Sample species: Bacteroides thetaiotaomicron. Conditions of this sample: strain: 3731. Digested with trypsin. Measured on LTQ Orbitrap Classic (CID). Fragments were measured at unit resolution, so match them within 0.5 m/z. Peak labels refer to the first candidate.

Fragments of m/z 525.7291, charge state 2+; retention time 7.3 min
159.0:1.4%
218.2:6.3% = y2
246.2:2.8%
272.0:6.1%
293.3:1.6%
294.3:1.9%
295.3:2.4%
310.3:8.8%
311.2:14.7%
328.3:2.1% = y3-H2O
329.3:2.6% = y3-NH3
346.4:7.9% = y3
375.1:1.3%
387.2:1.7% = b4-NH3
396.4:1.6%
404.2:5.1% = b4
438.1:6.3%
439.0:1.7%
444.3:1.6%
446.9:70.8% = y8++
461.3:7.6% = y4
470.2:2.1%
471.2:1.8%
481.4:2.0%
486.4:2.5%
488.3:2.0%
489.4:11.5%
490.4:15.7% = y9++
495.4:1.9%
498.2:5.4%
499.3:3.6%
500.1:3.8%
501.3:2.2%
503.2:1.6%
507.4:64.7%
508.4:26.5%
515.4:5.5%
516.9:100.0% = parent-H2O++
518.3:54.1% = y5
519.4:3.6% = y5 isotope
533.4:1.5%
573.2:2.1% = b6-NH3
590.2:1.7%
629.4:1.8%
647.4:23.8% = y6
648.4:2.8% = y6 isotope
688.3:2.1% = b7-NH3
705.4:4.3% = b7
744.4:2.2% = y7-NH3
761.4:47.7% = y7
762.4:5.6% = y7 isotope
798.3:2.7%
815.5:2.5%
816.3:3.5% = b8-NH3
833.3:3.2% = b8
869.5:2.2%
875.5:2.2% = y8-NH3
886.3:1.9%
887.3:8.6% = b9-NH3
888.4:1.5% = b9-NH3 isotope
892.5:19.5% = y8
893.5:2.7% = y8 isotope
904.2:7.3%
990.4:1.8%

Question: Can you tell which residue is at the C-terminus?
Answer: The residue is lysine (K).

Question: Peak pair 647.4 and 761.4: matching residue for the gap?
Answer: A difference of 114.0 is observed; it matches asparagine (N), residue mass 114.0.

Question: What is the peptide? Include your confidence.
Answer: ASMNEGDQAK
How sure: 99%
Close rivals: -